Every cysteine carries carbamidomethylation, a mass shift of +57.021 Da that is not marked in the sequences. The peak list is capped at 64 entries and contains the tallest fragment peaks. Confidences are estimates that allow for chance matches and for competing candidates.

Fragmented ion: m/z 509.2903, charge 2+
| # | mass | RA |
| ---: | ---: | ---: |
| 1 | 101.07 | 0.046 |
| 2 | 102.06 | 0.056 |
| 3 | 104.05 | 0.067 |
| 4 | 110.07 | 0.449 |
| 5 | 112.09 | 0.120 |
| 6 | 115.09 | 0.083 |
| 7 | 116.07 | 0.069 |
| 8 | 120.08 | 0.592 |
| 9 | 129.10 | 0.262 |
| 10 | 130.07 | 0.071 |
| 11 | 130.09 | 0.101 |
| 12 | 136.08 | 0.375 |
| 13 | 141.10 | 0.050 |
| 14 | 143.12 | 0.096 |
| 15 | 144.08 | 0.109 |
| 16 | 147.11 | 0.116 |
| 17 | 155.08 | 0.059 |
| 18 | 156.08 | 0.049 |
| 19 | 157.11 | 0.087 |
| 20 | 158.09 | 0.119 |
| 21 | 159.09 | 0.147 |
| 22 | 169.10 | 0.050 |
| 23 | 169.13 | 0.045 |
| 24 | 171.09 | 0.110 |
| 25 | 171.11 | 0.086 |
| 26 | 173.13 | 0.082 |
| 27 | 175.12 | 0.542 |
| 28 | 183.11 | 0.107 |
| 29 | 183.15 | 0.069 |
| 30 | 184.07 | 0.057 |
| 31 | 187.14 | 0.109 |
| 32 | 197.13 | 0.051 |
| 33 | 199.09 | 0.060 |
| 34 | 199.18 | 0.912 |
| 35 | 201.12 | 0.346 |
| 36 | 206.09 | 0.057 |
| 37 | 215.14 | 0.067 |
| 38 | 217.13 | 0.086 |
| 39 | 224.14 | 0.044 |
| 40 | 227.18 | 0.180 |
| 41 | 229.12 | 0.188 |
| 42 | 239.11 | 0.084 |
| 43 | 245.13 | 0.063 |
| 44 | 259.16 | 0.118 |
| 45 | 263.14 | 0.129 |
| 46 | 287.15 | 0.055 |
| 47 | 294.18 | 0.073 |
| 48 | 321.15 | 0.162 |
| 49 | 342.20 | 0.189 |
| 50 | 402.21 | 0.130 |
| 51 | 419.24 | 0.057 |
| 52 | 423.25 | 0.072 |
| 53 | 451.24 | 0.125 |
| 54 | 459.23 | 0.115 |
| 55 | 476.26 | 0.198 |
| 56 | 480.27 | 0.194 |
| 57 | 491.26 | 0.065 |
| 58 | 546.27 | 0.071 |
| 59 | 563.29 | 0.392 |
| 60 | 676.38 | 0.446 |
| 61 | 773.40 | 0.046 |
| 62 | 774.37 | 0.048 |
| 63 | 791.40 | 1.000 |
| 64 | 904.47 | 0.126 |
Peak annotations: 112.09 immonium R-NH3 | 120.08 immonium F | 155.08 int GP | 157.11 y1-H2O | 158.09 y1-NH3 | 173.13 int LS-CO | 175.12 y1 | 183.11 int LS-H2O | 199.18 a2 | 201.12 int LS | 217.13 int PF-CO | 227.18 b2 | 229.12 int ID | 245.13 int PF | 342.20 b3 | 402.21 y3-NH3 | 419.24 y3 | 459.23 y4-NH3 | 476.26 y4 | 546.27 y5-NH3 | 563.29 y5 | 676.38 y6 | 773.40 y7-H2O | 774.37 y7-NH3 | 791.40 y7
Sequence: LIDLSGPFR
Estimated confidence: 99%
Formula: C47H76N12O13; Monoisotopic mass: 1016.5655 Da; Precursor error: +0.6 ppm; Backbone bonds with an ion: 6 of 8; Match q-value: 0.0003; From protein: TUG ubiquitin-like domain-containing protein (NCU03303, Q7SEP0); Order not shown by the fragments: P7-F8

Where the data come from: Organism: Neurospora crassa. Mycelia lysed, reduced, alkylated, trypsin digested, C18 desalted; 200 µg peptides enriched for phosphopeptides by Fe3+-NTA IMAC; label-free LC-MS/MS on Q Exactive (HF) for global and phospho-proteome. Experimental condition: strain: FGSC 2489; genotype: wild type; medium: Vogel's salts, pre-grown on 2% sucrose; treatment: glucomannodextrins; dose: 2 mM; time: 2 minute. Protein cleavage by trypsin.